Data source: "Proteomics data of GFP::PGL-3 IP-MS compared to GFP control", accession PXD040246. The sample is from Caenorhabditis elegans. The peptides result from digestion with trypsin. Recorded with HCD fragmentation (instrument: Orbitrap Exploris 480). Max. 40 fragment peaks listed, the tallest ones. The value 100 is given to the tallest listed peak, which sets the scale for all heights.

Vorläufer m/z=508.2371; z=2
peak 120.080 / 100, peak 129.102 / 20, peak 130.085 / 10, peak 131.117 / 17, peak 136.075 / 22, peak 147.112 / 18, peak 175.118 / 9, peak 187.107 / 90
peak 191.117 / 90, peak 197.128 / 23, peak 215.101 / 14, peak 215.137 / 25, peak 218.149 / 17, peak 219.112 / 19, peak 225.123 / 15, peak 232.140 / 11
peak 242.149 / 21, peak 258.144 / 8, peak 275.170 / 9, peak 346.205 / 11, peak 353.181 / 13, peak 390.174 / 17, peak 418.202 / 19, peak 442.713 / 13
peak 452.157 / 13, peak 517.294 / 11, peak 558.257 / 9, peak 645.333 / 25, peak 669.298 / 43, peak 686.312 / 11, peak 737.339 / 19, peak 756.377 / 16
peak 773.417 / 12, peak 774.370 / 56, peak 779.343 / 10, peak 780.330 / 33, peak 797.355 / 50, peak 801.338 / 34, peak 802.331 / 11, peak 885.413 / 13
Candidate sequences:
#1 AFQC[+57.0215]YQAK (prob. 99%)
Modified residues: carbamidomethylation on C4 | Chemical formula: C45H66N12O13S | Calculated monoisotopic mass: 1014.4593 Da | Mass error: +0.3 ppm | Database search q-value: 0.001 | Protein match: Importin N-terminal domain-containing protein (imb-2, A0A131MBF9) | Location: 521-528 | Taxon: Caenorhabditis elegans | Precursor neutral mass: 1014.460 Da | Residues the ladder does not order: A1-F2, C4-Y5
Assigned peaks:
peak 120.080 / 100 [F immonium], peak 129.102 / 20 [y1-H2O], peak 130.085 / 10 [y1-NH3], peak 131.117 / 17 [n/a], peak 136.075 / 22 [Y immonium], peak 147.112 / 18 [y1], peak 175.118 / 9 [n/a], peak 187.107 / 90 [n/a]
peak 191.117 / 90 [a2], peak 197.128 / 23 [n/a], peak 215.101 / 14 [n/a], peak 215.137 / 25 [n/a], peak 218.149 / 17 [y2], peak 219.112 / 19 [b2], peak 225.123 / 15 [n/a], peak 232.140 / 11 [n/a]
peak 242.149 / 21 [n/a], peak 258.144 / 8 [n/a], peak 275.170 / 9 [n/a], peak 346.205 / 11 [y3], peak 353.181 / 13 [n/a], peak 390.174 / 17 [n/a], peak 418.202 / 19 [n/a], peak 442.713 / 13 [n/a]
peak 452.157 / 13 [int QC[+57.0215]Y], peak 517.294 / 11 [n/a], peak 558.257 / 9 [n/a], peak 645.333 / 25 [n/a], peak 669.298 / 43 [y5], peak 686.312 / 11 [n/a], peak 737.339 / 19 [n/a], peak 756.377 / 16 [n/a]
peak 773.417 / 12 [n/a], peak 774.370 / 56 [n/a], peak 779.343 / 10 [n/a], peak 780.330 / 33 [y6-NH3], peak 797.355 / 50 [y6], peak 801.338 / 34 [n/a], peak 802.331 / 11 [n/a], peak 885.413 / 13 [n/a]